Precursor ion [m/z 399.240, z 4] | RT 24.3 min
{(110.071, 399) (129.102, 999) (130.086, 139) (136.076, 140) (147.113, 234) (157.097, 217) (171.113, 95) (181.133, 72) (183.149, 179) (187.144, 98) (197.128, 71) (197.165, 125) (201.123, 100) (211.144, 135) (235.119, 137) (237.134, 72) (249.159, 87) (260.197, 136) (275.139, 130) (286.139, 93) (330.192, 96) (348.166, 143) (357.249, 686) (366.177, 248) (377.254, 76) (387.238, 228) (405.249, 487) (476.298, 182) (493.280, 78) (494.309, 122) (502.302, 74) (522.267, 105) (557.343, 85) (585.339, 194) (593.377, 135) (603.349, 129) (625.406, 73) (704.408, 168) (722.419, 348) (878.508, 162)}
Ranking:
* KYIPTLGVEVHPLK (firm, 99%)
Molecular formula: C76H124N18O19
Cleavages seen: 10 of 13
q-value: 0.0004
Order not fixed by the main ion series: K1-I3, G7-V8
Ion assignments: 110.071 Imm-H | 129.102 y1-H2O | 130.086 y1-NH3 | 136.076 Imm-Y | 147.113 y1 | 157.097 int GV | 171.113 int LG | 183.149 int IP-CO | 211.144 int IP | 235.119 int HP | 237.134 int VH | 260.197 y2 | 275.139 b2-NH3 | 286.139 int GVE | 348.166 int EVH-H2O | 357.249 y3 | 366.177 int EVH | 377.254 a3 | 405.249 b3 | 476.298 y4-H2O | 494.309 y4 | 502.302 b4 | 585.339 b5-H2O | 593.377 y5 | 603.349 b5 | 704.408 y6-H2O | 722.419 y6 | 878.508 y8

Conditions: The analysed material came from Plasmodium falciparum 3D7. The proteins underwent trypsin digestion. Instrument for these spectra: Q Exactive.